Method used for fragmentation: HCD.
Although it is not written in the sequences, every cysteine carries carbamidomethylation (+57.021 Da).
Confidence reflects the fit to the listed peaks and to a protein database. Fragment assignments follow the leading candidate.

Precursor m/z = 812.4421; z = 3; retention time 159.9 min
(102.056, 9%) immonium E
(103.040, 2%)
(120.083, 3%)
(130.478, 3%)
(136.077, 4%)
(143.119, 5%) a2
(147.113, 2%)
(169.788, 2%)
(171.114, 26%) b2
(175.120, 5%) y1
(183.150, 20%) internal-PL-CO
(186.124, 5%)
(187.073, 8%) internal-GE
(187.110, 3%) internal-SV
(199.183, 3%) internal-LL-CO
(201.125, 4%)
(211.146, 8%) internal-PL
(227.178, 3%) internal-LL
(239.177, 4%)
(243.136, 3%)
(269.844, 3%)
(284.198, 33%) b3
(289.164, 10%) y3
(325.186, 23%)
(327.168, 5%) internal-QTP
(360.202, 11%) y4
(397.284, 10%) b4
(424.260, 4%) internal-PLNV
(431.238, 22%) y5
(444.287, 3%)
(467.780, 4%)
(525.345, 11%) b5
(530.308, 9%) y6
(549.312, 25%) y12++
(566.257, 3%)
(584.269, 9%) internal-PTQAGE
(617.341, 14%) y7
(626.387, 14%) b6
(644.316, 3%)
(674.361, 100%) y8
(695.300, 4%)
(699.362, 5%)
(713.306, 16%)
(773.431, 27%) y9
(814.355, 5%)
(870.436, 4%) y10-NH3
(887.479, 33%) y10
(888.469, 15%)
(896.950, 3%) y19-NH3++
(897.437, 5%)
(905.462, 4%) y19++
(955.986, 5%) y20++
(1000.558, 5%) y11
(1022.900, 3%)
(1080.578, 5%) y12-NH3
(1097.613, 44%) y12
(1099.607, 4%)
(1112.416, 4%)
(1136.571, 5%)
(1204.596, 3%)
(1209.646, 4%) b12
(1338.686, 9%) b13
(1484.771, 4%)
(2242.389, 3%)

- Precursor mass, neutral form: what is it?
  The expression (m/z − 1.00728) × 3 evaluates to 2434.304 Da.

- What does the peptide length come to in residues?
  Length: 25 residues.

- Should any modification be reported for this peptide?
  No reportable modification.

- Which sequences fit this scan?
  AVLLQTPTQAGEEPLNVGSVAAGGR
Reliability: almost certain

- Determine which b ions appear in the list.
  b2, b3, b4, b5, b6, b12 and b13.

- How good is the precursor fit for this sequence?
  The calculated m/z equals 812.4345; accordingly, the error equals +9.4 ppm.

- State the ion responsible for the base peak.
  At m/z 674.361 the ion is y8, which denotes the last 8 residues (GSVAAGGR), charge 1+.